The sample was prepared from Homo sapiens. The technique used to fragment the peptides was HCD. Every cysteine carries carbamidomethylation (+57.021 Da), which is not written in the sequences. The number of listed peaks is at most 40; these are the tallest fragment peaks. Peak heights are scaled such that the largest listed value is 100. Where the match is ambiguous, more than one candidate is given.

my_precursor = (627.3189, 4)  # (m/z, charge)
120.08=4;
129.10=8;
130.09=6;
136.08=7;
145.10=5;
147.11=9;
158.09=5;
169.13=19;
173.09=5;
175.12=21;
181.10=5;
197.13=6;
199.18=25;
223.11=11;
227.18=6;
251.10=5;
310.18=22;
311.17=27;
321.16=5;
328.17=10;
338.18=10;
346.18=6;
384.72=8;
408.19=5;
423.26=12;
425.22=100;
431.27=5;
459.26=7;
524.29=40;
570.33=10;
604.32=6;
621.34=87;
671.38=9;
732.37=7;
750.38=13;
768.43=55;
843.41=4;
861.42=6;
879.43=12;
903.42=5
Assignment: PVINKGCLRATSCGLEEPVSYR [90%]
Mods: only the fixed ones
Molecular formula: C106H176N32O34S2
Calculated monoisotopic mass: 2505.2468 Da
Mass error: -0.1 ppm
Backbone bonds with an ion: 8 of 21
Protein's organism: Homo sapiens
Assigned peaks: imm Y at 136.08, AT-CO internal at 145.10, y(1)-NH3 at 158.09, a(2) at 169.13, AT internal at 173.09, y(1) at 175.12, b(2) at 197.13, SY-CO internal at 223.11, SY internal at 251.10, y(5)²⁺ at 311.17, y(2)-NH3 at 321.16, y(2) at 338.18, y(3)-NH3 at 408.19, y(3) at 425.22, y(4) at 524.29, y(5)-NH3 at 604.32, y(5) at 621.34, y(6)-H2O at 732.37, y(6) at 750.38, y(7)-H2O at 861.42, y(7) at 879.43